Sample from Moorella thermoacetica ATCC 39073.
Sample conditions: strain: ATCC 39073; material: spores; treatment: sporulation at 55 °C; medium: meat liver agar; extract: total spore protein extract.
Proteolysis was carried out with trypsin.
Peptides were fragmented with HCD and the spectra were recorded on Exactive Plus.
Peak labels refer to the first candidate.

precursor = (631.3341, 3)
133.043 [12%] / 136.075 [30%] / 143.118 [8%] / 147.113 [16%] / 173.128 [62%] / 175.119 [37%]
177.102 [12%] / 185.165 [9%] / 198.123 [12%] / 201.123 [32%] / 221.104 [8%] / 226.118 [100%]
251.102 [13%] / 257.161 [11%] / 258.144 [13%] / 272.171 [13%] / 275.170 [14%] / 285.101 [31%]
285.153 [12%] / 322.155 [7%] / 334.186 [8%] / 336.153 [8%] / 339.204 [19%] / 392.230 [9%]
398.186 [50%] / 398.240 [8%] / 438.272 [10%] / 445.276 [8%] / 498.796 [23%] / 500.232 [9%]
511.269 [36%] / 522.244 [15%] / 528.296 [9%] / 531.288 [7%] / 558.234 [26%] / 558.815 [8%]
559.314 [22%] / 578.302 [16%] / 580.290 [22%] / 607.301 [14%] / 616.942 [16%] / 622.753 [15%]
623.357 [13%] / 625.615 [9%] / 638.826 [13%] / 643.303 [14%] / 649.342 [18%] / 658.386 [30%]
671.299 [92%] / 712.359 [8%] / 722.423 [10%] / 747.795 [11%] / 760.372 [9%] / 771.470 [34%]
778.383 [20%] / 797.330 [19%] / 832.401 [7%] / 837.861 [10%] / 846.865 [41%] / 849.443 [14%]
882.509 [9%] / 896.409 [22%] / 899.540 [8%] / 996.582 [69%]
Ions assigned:
147.113: y1 +K
275.170: y2 +Q
445.276: y4 +AV
559.314: y5 +N
658.386: y6 +V
771.470: y7 +L
996.582: y9 +PQ
498.796: y9++
285.101: b2 +M[Oxidation]H
398.186: b3 +I
511.269: b4 +L
671.299: b5 +C[Carbamidomethyl]
336.153: b5++
896.409: b7 +PQ
257.161: y2-H2O
258.144: y2-NH3
882.509: y8-NH3
221.104: b2-CH4SO
334.186: b3-CH4SO
607.301: b5-CH4SO
643.303: a5
285.153: int(VNA)
339.204: int(PQL)
398.240: int(LVNA)
438.272: int(PQLV)
133.043: imm(C(cam))
Top hit: M[Oxidation]HILC[Carbamidomethyl]PQPQLVNAVQK
Certainty: firm, 99%
Elemental formula: C82H138N24O23S2
Error: -0.2 ppm
Matched intensity: 46%
Bonds covered: 11 of 15